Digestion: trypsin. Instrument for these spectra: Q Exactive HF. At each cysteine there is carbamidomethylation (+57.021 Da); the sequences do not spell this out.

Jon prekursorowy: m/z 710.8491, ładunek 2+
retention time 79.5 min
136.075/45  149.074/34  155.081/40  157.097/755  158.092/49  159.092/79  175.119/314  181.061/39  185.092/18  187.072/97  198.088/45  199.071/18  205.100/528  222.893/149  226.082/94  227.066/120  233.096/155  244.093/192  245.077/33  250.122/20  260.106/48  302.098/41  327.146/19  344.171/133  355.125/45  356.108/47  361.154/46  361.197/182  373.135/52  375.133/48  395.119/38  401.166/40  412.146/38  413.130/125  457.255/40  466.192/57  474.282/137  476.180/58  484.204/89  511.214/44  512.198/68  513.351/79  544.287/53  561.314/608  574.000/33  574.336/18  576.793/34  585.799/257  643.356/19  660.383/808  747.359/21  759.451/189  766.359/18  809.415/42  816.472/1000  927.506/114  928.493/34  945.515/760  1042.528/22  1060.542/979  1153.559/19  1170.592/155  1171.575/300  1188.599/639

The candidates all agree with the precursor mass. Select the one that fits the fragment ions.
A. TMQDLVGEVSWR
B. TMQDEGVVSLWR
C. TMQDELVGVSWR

The peptide is TMQDEGVVSLWR (B). Totals of matched b and y ions: 8 for A, 13 for B and 9 for C.

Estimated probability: 0.99
Assignments: internal-GV at 157.097 | y1-NH3 at 158.092 | imm(W) at 159.092 | y1 at 175.119 | internal-EG at 187.072 | a2 at 205.100 | internal-DE-H2O at 227.066 | b2 at 233.096 | internal-QD at 244.093 | internal-DE at 245.077 | internal-MQ at 260.106 | internal-DEG at 302.098 | y2-NH3 at 344.171 | internal-QDE-H2O at 355.125 | b3 at 361.154 | y2 at 361.197 | internal-QDE at 373.135 | internal-MQD at 375.133 | internal-DEGV at 401.166 | y3-NH3 at 457.255 | y3 at 474.282 | b4 at 476.180 | y4-NH3 at 544.287 | y4 at 561.314 | y10-H2O++ at 585.799 | y5-NH3 at 643.356 | y5 at 660.383 | y6 at 759.451 | y7 at 816.472 | y8-H2O at 927.506 | y8-NH3 at 928.493 | y8 at 945.515 | y9-H2O at 1042.528 | y9 at 1060.542 | y10-H2O at 1170.592 | y10-NH3 at 1171.575 | y10 at 1188.599